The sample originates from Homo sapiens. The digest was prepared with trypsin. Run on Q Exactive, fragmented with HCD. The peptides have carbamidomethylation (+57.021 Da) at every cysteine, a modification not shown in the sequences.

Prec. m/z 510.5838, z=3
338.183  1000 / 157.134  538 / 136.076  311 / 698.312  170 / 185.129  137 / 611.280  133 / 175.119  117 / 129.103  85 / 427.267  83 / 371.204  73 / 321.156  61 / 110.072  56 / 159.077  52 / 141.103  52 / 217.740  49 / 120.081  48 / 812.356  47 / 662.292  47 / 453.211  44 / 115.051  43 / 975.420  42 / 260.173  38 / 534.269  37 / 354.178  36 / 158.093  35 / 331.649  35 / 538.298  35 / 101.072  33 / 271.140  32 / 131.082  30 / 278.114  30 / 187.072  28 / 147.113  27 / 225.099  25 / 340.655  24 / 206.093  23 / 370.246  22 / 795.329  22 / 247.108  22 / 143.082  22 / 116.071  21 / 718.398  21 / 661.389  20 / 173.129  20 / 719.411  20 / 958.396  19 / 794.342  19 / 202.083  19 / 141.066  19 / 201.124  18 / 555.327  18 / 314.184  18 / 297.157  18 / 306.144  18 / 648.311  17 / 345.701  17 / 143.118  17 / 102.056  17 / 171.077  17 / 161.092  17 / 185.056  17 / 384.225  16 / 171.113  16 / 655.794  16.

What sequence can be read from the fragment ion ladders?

The neutral mass is 1528.730 Da for the 3+ precursor at m/z 510.5838.

We read the y series from the C-terminus, starting from water plus a proton (19.018):
y1 175.119: +156.101 = R
y2 338.183: +163.064 = Y
y3 453.211: +115.028 = D
y5 611.280: +158.069 = a mass that would fit A + S, or G + T
y6 698.312: +87.032 = S
y7 812.356: +114.044 = N
y8 975.420: +163.064 = Y
Final y -> MH+: 554.32 = a gap (residues unknown)

For the b series, read from the N-terminus and start from a proton (1.007):
b2 185.129: +184.122 = a mass that would fit A + L/I
b(n) 427.267: +242.138 = a mass that would fit E + L/I, or K + N
b(n) 555.327: +128.060 = Q

Combined: [184.122][242.138]QYNS[158.069]DYR. These steps give only the mass of each gap.

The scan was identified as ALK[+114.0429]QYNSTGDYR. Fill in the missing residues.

AL accounts for the 184.122 gap (calc. 184.121).
K[+114.0429] accounts for the 242.138 gap (calc. 242.138).
TG accounts for the 158.069 gap (calc. 158.069).
Total: 1528.727 Da calculated, 1528.730 Da from the precursor.

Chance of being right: 0.99
Peak labels:
- y2, 338.183
- a2, 157.134
- imm Y, 136.076
- y6, 698.312
- b2, 185.129
- y5, 611.280
- y1, 175.119
- b3, 427.267
- internal-K[+114.0429]Q, 371.204
- y2-17, 321.156
- internal-TG, 159.077
- y7, 812.356
- y3, 453.211
- y8, 975.420
- internal-K[+114.0429]QY, 534.269
- y1-17, 158.093
- b4-17, 538.298
- imm Q, 101.072
- internal-TG-28, 131.082
- internal-YN, 278.114
- y6-18(2+), 340.655
- y7-17, 795.329
- y4-17(2+), 247.108
- y8-17, 958.396
- y7-18, 794.342
- internal-NS, 202.083
- internal-TG-18, 141.066
- b4, 555.327
- y5(2+), 306.144
- internal-K[+114.0429]QYN, 648.311